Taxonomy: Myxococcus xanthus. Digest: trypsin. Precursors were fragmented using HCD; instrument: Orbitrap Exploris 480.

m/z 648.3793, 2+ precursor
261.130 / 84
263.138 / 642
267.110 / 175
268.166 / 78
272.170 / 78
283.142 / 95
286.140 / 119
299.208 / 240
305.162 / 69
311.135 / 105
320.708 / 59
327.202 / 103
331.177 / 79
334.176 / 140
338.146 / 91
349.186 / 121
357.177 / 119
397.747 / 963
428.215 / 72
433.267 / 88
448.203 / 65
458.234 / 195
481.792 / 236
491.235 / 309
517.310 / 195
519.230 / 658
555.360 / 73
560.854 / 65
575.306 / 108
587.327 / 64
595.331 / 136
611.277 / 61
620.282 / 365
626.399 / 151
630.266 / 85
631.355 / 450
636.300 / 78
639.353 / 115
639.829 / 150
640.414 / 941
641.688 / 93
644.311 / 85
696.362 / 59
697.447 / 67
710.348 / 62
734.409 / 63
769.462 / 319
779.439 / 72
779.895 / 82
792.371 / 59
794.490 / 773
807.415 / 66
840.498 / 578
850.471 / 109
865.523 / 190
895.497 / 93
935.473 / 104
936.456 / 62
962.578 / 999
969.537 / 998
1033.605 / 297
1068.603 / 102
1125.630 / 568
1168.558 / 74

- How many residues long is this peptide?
  Number of residues: 13.

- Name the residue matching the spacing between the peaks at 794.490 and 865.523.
  The spacing comes out at 71.033. That corresponds to alanine (A), residue mass 71.037.

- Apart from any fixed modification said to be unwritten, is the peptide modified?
  Nope.

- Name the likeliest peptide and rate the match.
  VYAPAPAAVALPR (secure, 99%)

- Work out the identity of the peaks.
  272.170 -> y(2); 555.360 -> y(5); 626.399 -> y(6); 794.490 -> y(8); 397.747 -> y(8) 2+; 865.523 -> y(9); 433.267 -> y(9) 2+; 962.578 -> y(10); 481.792 -> y(10) 2+; 1033.605 -> y(11); 517.310 -> y(11) 2+; 263.138 -> b(2); 334.176 -> b(3)

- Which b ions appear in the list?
  b2 and b3.

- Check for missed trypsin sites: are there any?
  None present.